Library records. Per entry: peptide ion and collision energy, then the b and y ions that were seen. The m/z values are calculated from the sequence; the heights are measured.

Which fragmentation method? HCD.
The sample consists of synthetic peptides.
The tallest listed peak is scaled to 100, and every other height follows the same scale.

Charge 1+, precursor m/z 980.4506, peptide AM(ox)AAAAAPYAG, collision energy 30
219.080 -- 19 <b2> / 290.117 -- 38 <b3> / 310.140 -- 9 <y3> / 361.154 -- 45 <b4> / 407.193 -- 62 <y4> / 432.191 -- 54 <b5> / 478.230 -- 26 <y5> / 503.228 -- 100 <b6>
549.267 -- 3 <y6> / 574.265 -- 38 <b7> / 671.318 -- 3 <b8> / 834.381 -- 5 <b9> / 905.419 -- 3 <b10>

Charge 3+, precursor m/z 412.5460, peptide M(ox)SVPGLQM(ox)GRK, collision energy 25
235.075 -- 8 <b2> / 318.168 -- 1 <y5^2> / 334.143 -- 6 <b3> / 360.235 -- 2 <y3> / 403.221 -- 6 <y7^2> / 451.747 -- 100 <y8^2> / 488.217 -- 2 <b5> / 501.282 -- 9 <y9^2>
507.271 -- 4 <y4> / 544.798 -- 5 <y10^2> / 635.329 -- 2 <y5> / 805.435 -- 2 <y7> / 902.488 -- 2 <y8>

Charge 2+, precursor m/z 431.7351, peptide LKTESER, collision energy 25
175.119 -- 3 <y1> / 242.186 -- 20 <b2> / 343.234 -- 2 <b3> / 375.193 -- 25 <y6^2> / 391.194 -- 5 <y3> / 520.236 -- 9 <y4> / 621.284 -- 100 <y5> / 749.379 -- 6 <y6>

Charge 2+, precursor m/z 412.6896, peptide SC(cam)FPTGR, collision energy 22
215.624 -- 2 <y4^2> / 248.070 -- 56 <b2> / 289.158 -- 7 <y5^2> / 333.188 -- 3 <y3> / 369.174 -- 6 <y6^2> / 395.138 -- 9 <b3> / 430.241 -- 91 <y4> / 577.309 -- 100 <y5>

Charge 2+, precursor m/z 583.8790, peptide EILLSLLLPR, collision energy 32
175.119 -- 4 <y1> / 243.134 -- 43 <b2> / 272.172 -- 19 <y2> / 356.218 -- 23 <b3> / 385.256 -- 19 <y3> / 469.302 -- 3 <b4> / 498.340 -- 39 <y4> / 556.334 -- 3 <b5>
611.424 -- 39 <y5> / 669.418 -- 2 <b6> / 698.456 -- 100 <y6> / 811.540 -- 48 <y7> / 924.624 -- 44 <y8>

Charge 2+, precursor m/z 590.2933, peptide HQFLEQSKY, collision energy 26
182.081 -- 17 <y1> / 263.642 -- 2 <b4^2> / 266.125 -- 97 <b2> / 310.176 -- 36 <y2> / 328.164 -- 2 <b5^2> / 392.193 -- 5 <b6^2> / 397.208 -- 24 <y3> / 413.193 -- 23 <b3>
435.709 -- 5 <b7^2> / 499.756 -- 17 <b8^2> / 521.764 -- 11 <y8^2> / 525.267 -- 16 <y4> / 526.277 -- 35 <b4> / 654.309 -- 18 <y5> / 655.320 -- 55 <b5> / 767.393 -- 17 <y6>
783.378 -- 73 <b6> / 870.410 -- 100 <b7> / 914.462 -- 99 <y7> / 998.505 -- 15 <b8> / 1042.520 -- 48 <y8>

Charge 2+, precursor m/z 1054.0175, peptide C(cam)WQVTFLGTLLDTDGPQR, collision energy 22
347.117 -- 9 <b2> / 457.252 -- 23 <y4> / 475.176 -- 27 <b3> / 572.279 -- 9 <y5> / 574.244 -- 36 <b4> / 673.326 -- 14 <y6> / 675.292 -- 14 <b5> / 788.353 -- 32 <y7>
822.360 -- 14 <b6> / 880.963 -- 5 <y16^2> / 901.437 -- 36 <y8> / 935.444 -- 50 <b7> / 992.466 -- 5 <b8> / 1014.521 -- 27 <y9> / 1093.514 -- 14 <b9> / 1115.569 -- 18 <y10>
1172.591 -- 100 <y11> / 1285.675 -- 50 <y12> / 1432.743 -- 36 <y13> / 1533.791 -- 45 <y14> / 1632.859 -- 18 <y15> / 1760.918 -- 5 <y16>

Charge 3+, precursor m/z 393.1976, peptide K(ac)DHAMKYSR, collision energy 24
175.119 -- 7 <y1> / 213.111 -- 9 <y3^2> / 247.622 -- 4 <b4^2> / 262.151 -- 26 <y2> / 277.158 -- 11 <y4^2> / 286.140 -- 15 <b2> / 313.142 -- 1 <b5^2> / 342.679 -- 9 <y5^2>
377.189 -- 6 <b6^2> / 378.197 -- 16 <y6^2> / 423.199 -- 17 <b3> / 425.214 -- 100 <y3> / 446.727 -- 65 <y7^2> / 494.236 -- 37 <b4> / 504.240 -- 55 <y8^2> / 553.309 -- 29 <y4>
625.276 -- 34 <b5> / 684.350 -- 11 <y5> / 753.371 -- 6 <b6> / 755.387 -- 12 <y6>

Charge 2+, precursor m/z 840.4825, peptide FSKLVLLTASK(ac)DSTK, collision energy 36
147.113 -- 35 <y1> / 248.160 -- 12 <y2> / 335.193 -- 38 <y3> / 363.203 -- 48 <b3> / 450.219 -- 35 <y4> / 476.287 -- 86 <b4> / 575.355 -- 38 <b5> / 620.325 -- 50 <y5>
688.439 -- 12 <b6> / 707.357 -- 51 <y6> / 778.394 -- 52 <y7> / 879.442 -- 100 <y8> / 992.526 -- 93 <y9> / 1105.610 -- 87 <y10> / 1204.678 -- 64 <y11>

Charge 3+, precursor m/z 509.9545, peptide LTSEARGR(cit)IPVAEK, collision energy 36
147.113 -- 77 <y1> / 215.139 -- 49 <b2> / 272.160 -- 10 <y5^2> / 276.155 -- 48 <y2> / 347.193 -- 100 <y3> / 436.733 -- 4 <b8^2> / 446.261 -- 10 <y4> / 543.314 -- 99 <y5>
549.325 -- 23 <y10^2> / 613.846 -- 8 <y11^2> / 626.854 -- 5 <b12^2> / 656.398 -- 15 <y6> / 657.362 -- 49 <y12^2> / 658.352 -- 15 <b6> / 691.375 -- 9 <b13^2> / 707.886 -- 29 <y13^2>
870.504 -- 2 <y8> / 872.458 -- 29 <b8> / 985.543 -- 2 <b9> / 1097.643 -- 5 <y10>

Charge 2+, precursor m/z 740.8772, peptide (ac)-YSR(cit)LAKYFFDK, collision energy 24
147.113 -- 58 <y1> / 262.140 -- 66 <y2> / 293.113 -- 21 <b2> / 409.208 -- 60 <y3> / 450.198 -- 22 <b3> / 556.277 -- 19 <y4> / 594.824 -- 20 <y9^2> / 634.320 -- 20 <b5>
638.340 -- 73 <y10^2> / 847.435 -- 52 <y6> / 918.472 -- 95 <y7> / 1031.556 -- 100 <y8> / 1334.642 -- 26 <b10>

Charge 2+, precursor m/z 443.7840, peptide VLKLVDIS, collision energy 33
106.050 -- 99 <y1> / 213.160 -- 23 <b2> / 219.134 -- 11 <y2> / 334.721 -- 10 <b6^2> / 341.255 -- 30 <b3> / 454.339 -- 55 <b4> / 553.407 -- 26 <b5> / 668.434 -- 100 <b6>
674.408 -- 31 <y6> / 781.518 -- 8 <b7> / 787.492 -- 10 <y7>